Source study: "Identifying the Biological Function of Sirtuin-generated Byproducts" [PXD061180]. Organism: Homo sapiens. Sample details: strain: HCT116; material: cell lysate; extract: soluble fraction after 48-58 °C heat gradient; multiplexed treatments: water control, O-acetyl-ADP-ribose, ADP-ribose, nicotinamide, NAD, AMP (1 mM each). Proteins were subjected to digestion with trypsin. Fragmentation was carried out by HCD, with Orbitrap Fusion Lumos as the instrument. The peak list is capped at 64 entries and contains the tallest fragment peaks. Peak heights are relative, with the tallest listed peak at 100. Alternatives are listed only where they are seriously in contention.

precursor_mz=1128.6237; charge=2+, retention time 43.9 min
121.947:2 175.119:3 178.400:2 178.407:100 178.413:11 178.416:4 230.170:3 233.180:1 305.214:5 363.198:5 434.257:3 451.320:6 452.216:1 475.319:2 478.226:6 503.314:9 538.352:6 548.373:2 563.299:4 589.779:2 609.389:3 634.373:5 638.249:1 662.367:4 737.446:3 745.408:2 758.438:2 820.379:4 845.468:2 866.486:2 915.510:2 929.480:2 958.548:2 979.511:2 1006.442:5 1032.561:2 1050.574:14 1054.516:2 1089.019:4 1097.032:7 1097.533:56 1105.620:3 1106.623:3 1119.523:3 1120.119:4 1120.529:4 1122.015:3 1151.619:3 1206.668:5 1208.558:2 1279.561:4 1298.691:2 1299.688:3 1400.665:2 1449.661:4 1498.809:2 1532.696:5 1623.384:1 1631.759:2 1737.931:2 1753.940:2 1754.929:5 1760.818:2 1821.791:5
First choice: (+304.21)-PTPGTSLFTPSEGAASK(+304.21)
Confidence: 99%
PTMs: a TMTpro tag on the N-terminus and a TMTpro tag on K17 | Formula: C88[13C]14H164N20[15N]4O32 | Calculated mass: 2255.2295 Da | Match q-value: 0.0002 | Source protein: Zinc finger protein 609 (ZNF609, O15014) | Organism: Homo sapiens
Annotation: 305.21 is tag ion; 451.32 is y1; 475.32 is a2; 503.31 is b2; 538.35 is y2; 609.39 is y3; 737.45 is y5; 758.44 is b5; 845.47 is b6; 866.49 is y6; 958.55 is b7; 1032.56 is y8-H2O; 1050.57 is y8; 1105.62 is b8; 1106.62 is b8 M+1; 1151.62 is y9; 1206.67 is b9; 1298.69 is y10; 1498.81 is y12; 1753.94 is y15